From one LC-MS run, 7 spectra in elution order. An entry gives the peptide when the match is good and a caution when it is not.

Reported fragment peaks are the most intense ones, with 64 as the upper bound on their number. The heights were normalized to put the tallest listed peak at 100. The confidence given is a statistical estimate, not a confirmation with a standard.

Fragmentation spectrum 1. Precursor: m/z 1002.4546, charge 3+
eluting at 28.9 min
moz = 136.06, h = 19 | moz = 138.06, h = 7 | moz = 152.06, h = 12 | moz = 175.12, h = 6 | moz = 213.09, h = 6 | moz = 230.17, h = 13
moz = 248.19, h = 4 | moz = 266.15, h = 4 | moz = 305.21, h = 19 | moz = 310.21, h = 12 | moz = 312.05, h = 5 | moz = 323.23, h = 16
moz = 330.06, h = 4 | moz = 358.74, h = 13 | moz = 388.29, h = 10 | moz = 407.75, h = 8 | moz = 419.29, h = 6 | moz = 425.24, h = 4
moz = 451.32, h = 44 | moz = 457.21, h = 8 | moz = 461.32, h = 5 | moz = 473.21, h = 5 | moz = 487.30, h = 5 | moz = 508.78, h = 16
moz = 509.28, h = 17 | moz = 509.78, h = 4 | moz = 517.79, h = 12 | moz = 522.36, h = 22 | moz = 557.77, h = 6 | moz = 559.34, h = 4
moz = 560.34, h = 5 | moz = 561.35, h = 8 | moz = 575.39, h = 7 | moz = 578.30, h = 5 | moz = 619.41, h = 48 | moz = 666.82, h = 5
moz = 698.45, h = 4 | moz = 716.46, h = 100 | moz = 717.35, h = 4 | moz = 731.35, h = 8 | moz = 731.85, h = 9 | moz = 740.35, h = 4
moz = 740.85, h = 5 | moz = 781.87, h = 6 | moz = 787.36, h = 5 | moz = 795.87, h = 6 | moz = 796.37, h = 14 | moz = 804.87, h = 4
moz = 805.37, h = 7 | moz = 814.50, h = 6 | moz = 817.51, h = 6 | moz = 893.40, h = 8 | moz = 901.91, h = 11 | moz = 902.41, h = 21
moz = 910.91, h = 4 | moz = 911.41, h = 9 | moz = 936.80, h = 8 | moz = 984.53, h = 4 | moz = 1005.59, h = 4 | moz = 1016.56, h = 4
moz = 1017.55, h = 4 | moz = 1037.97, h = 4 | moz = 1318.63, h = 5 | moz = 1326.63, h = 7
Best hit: [TMTpro]-RRQS[Phospho]SDSC[Carbamidomethyl]SEEPDS[Phospho]TTPPAK[TMTpro] selected as M+2
Probability correct: 55%
Also possible: [TMTpro]-RRQS[Phospho]SDSC[Carbamidomethyl]SEEPDST[Phospho]TPPAK[TMTpro] selected as M+2 (25%); [TMTpro]-RRQS[Phospho]SDSC[Carbamidomethyl]SEEPDSTT[Phospho]PPAK[TMTpro] selected as M+2 (10%)
Source protein: Zinc finger protein 687 (Znf687, Q9D2D7)
Peaks accounted for, taking the likeliest candidate:
mz,ion
716.46,y4
619.41,y3
451.32,y1
522.36,y2
305.21,intact tag
509.28,b6-H3PO4++ iso1
508.78,b6-H3PO4++
358.74,y4++
310.21,y3++
911.41,b13-H3PO4++ iso1
407.75,b4-H3PO4++
805.37,b11-H3PO4++ iso1
213.09,PD internal
814.50,b4-H3PO4
557.77,b6++
817.51,y5
461.32,b1
740.85,b10-H3PO4++ iso1
1017.55,b6-H3PO4 iso1
266.15,PPA internal
698.45,y4-H2O
1016.56,b6-H3PO4
910.91,b13-H3PO4++
804.87,b11-H3PO4++
740.35,b10-H3PO4++

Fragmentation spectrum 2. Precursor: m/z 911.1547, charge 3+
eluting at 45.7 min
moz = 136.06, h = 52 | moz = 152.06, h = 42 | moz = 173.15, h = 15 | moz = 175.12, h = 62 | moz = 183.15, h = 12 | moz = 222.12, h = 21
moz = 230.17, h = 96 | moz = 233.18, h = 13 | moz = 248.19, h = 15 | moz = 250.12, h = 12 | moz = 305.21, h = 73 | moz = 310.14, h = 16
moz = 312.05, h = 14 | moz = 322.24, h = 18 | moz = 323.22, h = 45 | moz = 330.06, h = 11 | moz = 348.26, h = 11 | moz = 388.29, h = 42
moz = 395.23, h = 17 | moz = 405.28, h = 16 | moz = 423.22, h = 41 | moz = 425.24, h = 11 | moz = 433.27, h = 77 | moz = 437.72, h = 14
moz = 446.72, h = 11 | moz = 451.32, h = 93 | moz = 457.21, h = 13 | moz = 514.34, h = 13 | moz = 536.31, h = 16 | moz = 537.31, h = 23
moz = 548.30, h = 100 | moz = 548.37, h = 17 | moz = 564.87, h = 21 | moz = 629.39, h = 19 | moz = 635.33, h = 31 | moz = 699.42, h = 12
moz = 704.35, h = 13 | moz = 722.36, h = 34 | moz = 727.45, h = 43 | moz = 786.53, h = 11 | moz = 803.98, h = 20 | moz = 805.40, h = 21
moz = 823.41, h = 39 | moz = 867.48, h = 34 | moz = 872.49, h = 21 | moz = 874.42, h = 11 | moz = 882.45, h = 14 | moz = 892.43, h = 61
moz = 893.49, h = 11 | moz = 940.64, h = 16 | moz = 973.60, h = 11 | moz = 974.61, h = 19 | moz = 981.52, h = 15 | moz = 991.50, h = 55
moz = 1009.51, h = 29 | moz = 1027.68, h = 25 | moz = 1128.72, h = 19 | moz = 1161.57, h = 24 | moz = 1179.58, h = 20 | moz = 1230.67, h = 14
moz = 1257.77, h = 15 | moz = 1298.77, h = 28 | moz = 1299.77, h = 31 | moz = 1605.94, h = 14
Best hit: [TMTpro]-QDSSTSVTS[Phospho]PVETSGK[TMTpro]K[TMTpro] selected as M+1
Probability correct: 70%
Also possible: [TMTpro]-QDSSTS[Phospho]VTSPVETSGK[TMTpro]K[TMTpro] selected as M+1 (20%); [TMTpro]-QDSSTSVT[Phospho]SPVETSGK[TMTpro]K[TMTpro] selected as M+1 (5%)
Source protein: NK-tumor recognition protein (Nktr, P30415)
Peaks accounted for, taking the likeliest candidate:
mz,ion
548.30,b2
451.32,y1
433.27,b1
305.21,intact tag
892.43,b6-H2O
991.50,b7-H2O
727.45,y8++
823.41,b5
722.36,b4
635.33,b3
1009.51,b7
1027.68,y4
805.40,b5-H2O
564.87,y5++
1179.58,b9-H3PO4
1128.72,y5
629.39,y6++
940.64,y3
405.28,a1
1257.77,y6
981.52,a7
704.35,b4-H2O
514.34,y4++

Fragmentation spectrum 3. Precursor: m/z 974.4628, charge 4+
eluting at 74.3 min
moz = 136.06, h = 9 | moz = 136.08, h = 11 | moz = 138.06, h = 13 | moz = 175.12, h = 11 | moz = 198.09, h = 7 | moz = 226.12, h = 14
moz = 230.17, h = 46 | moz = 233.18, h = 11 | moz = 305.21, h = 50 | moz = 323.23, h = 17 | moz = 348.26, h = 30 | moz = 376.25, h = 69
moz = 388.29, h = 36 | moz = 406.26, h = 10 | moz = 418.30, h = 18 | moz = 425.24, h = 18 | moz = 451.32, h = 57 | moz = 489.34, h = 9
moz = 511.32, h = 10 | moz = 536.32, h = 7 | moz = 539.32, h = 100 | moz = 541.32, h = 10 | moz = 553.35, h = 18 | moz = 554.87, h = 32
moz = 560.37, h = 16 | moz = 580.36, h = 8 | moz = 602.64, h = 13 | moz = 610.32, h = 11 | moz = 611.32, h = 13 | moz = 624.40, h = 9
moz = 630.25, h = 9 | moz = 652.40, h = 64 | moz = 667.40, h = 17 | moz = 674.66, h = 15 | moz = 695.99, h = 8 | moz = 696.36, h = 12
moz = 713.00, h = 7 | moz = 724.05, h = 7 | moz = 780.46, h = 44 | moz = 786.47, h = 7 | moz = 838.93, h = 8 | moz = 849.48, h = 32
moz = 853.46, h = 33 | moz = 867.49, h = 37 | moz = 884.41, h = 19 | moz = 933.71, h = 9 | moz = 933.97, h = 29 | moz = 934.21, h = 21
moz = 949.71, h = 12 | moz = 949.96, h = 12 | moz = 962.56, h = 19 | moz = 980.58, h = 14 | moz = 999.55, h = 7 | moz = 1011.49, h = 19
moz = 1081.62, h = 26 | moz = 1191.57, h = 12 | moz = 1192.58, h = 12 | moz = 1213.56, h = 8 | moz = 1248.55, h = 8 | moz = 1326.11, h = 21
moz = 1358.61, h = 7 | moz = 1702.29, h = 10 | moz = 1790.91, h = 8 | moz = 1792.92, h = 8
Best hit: [TMTpro]-AYLQSITPQGYS[Phospho]DSEERESM[Oxidation]PRDGESEK[TMTpro] selected as M+1
Probability correct: 35%
Also possible: [TMTpro]-AYLQSITPQGYSDS[Phospho]EERESM[Oxidation]PRDGESEK[TMTpro] selected as M+1 (30%); [TMTpro]-AYLQSITPQGYSDSEERES[Phospho]M[Oxidation]PRDGESEK[TMTpro] selected as M+1 (20%); other (15%)
Source protein: Zinc finger E-box-binding homeobox 2 (Zeb2, Q9R0G7)
Peaks accounted for, taking the likeliest candidate:
mz,ion
539.32,b2
376.25,b1
652.40,b3
451.32,y1
305.21,intact tag
780.46,b4
867.49,b5
853.46,y5
849.48,b5-H2O
348.26,a1
1081.62,b7
962.56,b6-H2O
667.40,y3
226.12,PQ internal
980.58,b6
611.32,y8++
949.71,precursor-H3PO4++++
949.96,precursor-H3PO4++++ iso1
136.08,immonium Y
511.32,a2
624.40,a3
695.99,y15+++
580.36,y2

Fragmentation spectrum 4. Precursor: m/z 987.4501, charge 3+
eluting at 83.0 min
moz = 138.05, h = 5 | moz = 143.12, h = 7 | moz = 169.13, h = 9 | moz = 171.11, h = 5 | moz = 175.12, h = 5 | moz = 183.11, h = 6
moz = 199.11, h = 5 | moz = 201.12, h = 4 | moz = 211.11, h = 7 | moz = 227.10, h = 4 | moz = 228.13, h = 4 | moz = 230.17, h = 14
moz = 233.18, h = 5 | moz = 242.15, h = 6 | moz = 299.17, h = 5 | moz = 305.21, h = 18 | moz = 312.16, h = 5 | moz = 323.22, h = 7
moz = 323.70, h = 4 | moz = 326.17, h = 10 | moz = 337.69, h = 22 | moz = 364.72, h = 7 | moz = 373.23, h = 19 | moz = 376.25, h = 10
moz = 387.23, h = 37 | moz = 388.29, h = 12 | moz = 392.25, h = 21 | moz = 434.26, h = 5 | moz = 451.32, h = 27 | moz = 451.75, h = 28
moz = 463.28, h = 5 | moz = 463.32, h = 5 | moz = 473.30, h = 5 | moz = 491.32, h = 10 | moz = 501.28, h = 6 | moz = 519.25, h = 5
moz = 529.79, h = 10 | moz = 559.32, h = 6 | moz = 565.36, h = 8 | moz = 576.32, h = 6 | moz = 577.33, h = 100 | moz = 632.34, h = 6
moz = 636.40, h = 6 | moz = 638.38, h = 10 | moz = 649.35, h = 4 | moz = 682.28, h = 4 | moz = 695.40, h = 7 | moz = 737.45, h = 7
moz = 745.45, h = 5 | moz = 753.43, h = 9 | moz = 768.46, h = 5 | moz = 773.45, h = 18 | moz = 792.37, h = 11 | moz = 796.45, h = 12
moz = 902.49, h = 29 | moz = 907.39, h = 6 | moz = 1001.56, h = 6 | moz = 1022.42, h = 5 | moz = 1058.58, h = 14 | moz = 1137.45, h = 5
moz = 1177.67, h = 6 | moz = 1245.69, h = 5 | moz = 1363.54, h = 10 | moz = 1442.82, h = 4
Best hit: [TMTpro]-ASNPVEVGIQVTPEDDDC[Carbamidomethyl]LS[Phospho]TSSR
Probability correct: 30%
Also possible: [TMTpro]-ASNPVEVGIQVTPEDDDC[Carbamidomethyl]LSTS[Phospho]SR (20%); [TMTpro]-ASNPVEVGIQVTPEDDDC[Carbamidomethyl]LSTSS[Phospho]R (20%); [TMTpro]-ASNPVEVGIQVTPEDDDC[Carbamidomethyl]LST[Phospho]SSR (15%)
Source protein: BCL11 transcription factor A (Bcl11a, Q9QYE3)
Peaks accounted for, taking the likeliest candidate:
mz,ion
577.33,b3
902.49,b6
305.21,intact tag
773.45,b5
1058.58,b8
792.37,y7-H3PO4
326.17,PVE internal
376.25,b1
1363.54,y12-H3PO4
1001.56,b7
559.32,b3-H2O
907.39,y8-H3PO4
632.34,y6-H3PO4
1137.45,y10-H3PO4
519.25,y5-H3PO4
299.17,GIQ internal
175.12,y1
1022.42,y9-H3PO4
463.28,b2
745.45,a5
682.28,y12-H3PO4++

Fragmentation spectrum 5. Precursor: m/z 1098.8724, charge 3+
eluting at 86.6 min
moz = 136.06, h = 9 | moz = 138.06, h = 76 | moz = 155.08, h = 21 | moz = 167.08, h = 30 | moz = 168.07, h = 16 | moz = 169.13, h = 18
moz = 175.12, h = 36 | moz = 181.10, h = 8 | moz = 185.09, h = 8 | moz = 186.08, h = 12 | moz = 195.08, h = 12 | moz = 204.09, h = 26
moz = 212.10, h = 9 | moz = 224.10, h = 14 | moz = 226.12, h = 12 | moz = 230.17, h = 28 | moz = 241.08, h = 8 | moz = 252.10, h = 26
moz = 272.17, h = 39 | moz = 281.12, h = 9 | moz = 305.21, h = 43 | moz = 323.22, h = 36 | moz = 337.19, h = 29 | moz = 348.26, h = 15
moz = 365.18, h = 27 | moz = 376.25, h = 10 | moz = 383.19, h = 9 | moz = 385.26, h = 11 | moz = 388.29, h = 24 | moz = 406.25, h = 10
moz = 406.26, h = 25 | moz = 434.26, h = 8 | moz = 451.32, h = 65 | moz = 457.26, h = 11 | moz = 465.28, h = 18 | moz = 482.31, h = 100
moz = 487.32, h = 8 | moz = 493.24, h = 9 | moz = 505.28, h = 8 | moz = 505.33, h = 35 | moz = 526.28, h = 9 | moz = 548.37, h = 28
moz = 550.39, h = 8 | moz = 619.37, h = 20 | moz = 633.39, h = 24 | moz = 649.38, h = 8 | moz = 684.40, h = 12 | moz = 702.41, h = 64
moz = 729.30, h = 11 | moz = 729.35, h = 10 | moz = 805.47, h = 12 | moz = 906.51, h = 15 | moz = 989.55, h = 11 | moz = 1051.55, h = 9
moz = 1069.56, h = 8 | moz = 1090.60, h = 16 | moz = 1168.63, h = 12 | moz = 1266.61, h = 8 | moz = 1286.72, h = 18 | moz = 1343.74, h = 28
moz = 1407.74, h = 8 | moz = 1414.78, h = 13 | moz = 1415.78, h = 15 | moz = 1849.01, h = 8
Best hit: [TMTpro]-TVQS[Phospho]PNSS[Phospho]VPSPGLAGPVTM[Oxidation]TSVHPPIR selected as M+1
Probability correct: 35%
Also possible: [TMTpro]-TVQS[Phospho]PNSSVPS[Phospho]PGLAGPVTM[Oxidation]TSVHPPIR selected as M+1 (30%); [TMTpro]-TVQS[Phospho]PNS[Phospho]SVPSPGLAGPVTM[Oxidation]TSVHPPIR selected as M+1 (25%)
Source protein: Transcription intermediary factor 1-alpha (Trim24, Q64127)
Peaks accounted for, taking the likeliest candidate:
mz,ion
482.31,y4
702.41,b4-H3PO4
305.21,intact tag
175.12,y1
505.33,b2
1343.74,y13-CH4SO
406.26,b1
633.39,b3
619.37,y5
1286.72,y12-CH4SO
465.28,y4-NH3
1090.60,y10-CH4SO
906.51,y8
1415.78,y14-CH4SO iso1
1414.78,y14-CH4SO
805.47,y7
226.12,AGP internal
989.55,y9-CH4SO
385.26,y3
1266.61,b9-H3PO4
487.32,b2-H2O
1407.74,y13

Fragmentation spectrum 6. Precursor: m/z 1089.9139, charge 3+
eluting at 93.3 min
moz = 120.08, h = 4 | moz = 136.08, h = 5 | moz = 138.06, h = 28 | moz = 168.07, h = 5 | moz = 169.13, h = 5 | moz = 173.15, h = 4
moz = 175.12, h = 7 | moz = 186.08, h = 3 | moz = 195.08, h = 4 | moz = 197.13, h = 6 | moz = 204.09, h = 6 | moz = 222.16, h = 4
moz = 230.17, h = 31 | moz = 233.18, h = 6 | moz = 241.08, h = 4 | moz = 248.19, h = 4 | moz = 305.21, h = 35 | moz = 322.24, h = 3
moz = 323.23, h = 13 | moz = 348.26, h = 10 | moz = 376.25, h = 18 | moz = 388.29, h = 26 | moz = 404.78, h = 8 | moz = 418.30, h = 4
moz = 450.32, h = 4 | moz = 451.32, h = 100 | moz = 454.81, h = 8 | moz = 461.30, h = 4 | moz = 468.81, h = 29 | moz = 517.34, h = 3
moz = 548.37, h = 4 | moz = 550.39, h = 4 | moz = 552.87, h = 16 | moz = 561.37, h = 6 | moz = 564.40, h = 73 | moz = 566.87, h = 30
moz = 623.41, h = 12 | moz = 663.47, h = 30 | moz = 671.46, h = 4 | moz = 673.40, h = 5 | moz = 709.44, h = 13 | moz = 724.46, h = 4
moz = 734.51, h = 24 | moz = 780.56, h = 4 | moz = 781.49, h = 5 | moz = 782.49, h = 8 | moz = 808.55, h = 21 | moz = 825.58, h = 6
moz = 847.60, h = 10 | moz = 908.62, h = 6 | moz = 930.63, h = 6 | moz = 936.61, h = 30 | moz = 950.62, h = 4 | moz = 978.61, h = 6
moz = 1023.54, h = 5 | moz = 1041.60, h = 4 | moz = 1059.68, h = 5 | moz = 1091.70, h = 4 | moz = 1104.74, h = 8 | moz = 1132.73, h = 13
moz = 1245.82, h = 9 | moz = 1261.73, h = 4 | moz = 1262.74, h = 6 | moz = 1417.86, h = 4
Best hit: [TMTpro]-AK[TMTpro]QPVIGDQNSDS[Phospho]DEM[Oxidation]LAVLK[TMTpro] selected as M+1
Probability correct: 50%
Also possible: [TMTpro]-AK[TMTpro]QPVIGDQNS[Phospho]DSDEM[Oxidation]LAVLK[TMTpro] selected as M+1 (45%)
Source protein: Transcriptional regulator ATRX (Atrx, Q61687)
Peaks accounted for, taking the likeliest candidate:
mz,ion
451.32,y1
564.40,y2
305.21,intact tag
936.61,b3
566.87,b5++
663.47,y3
468.81,b3++
734.51,y4
808.55,b2
376.25,b1
1132.73,b5
709.44,b8++
623.41,b6++
847.60,y5
348.26,a1
1245.82,b6
404.78,b2++
1104.74,a5
908.62,a3
930.63,y6-CH4SO
561.37,K[TMTpro]Q internal
197.13,PV internal
169.13,PV-CO internal
1059.68,y7-CH4SO
1023.54,b14-H3PO4++
780.56,a2
1417.86,b8
517.34,b4++

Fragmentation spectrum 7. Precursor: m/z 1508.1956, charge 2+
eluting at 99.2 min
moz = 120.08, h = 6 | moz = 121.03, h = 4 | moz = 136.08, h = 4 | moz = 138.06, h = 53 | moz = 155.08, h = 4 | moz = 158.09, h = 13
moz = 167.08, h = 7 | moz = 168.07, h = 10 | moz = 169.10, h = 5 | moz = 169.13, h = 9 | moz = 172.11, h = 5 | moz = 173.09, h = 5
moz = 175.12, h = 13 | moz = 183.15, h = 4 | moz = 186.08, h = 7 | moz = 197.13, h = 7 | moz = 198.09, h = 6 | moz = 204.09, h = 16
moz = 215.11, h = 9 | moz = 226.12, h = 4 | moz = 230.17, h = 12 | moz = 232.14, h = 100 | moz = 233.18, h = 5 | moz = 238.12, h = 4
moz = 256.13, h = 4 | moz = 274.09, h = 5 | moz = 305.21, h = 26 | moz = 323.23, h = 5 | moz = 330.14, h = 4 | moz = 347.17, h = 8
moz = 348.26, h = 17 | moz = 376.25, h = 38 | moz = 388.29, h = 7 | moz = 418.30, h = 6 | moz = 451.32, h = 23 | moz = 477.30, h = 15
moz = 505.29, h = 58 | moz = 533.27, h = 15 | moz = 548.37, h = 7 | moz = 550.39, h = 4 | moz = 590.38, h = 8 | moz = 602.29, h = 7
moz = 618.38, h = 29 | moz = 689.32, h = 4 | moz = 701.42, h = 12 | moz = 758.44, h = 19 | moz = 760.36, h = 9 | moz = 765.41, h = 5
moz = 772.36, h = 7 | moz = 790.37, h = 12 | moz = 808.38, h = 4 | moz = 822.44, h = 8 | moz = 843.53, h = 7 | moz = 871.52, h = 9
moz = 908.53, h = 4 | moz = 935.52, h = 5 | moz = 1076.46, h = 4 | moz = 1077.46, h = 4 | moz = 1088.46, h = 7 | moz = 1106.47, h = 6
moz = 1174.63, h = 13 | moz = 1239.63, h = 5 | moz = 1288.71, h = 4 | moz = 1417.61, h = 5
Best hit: [TMTpro]-AELM[Oxidation]GISTDIFPVDNSDTSS[Phospho]SVDGR selected as M+2
Probability correct: 90%
Also possible: [TMTpro]-AELM[Oxidation]GISTDIFPVDNSDTS[Phospho]SSVDGR selected as M+2 (5%)
Monoisotopic mass: 3012.3596 Da
Cleavages seen: 10 of 24
Source protein: PHD finger protein 14 (Phf14, Q9D4H9)
Peaks accounted for, taking the likeliest candidate:
mz,ion
232.14,y2
505.29,b2
376.25,b1
618.38,b3
305.21,intact tag
758.44,b5-CH4SO
348.26,a1
533.27,y5
477.30,a2
158.09,y1-NH3
175.12,y1
1174.63,b9-CH4SO
701.42,b4-CH4SO
790.37,y8-H3PO4
215.11,y2-NH3
871.52,b6-CH4SO
169.13,PV-CO internal
590.38,a3
347.17,y3
822.44,b5
602.29,y6-H3PO4
197.13,PV internal
1106.47,y11-H3PO4
120.08,immonium F
765.41,b4
935.52,b6
1417.61,y14-H3PO4
689.32,y7-H3PO4
330.14,y3-NH3

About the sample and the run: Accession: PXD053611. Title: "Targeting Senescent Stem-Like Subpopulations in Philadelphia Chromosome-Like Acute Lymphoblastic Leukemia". Sample organism: Mus musculus. Sample conditions: run type: fraction series; material: leukemia cells from xenograft; health: CRLF2-rearranged Ph-like B-cell acute lymphoblastic leukemia; treatment: ruxolitinib in vivo; extract: TiO2 phosphopeptide enrichment; mixed channels: ruxolitinib 0, 3, 7, 28, 56 days in two xenograft models; fraction: 18. The protease used was trypsin. Precursors were fragmented using HCD; instrument: Q Exactive HF.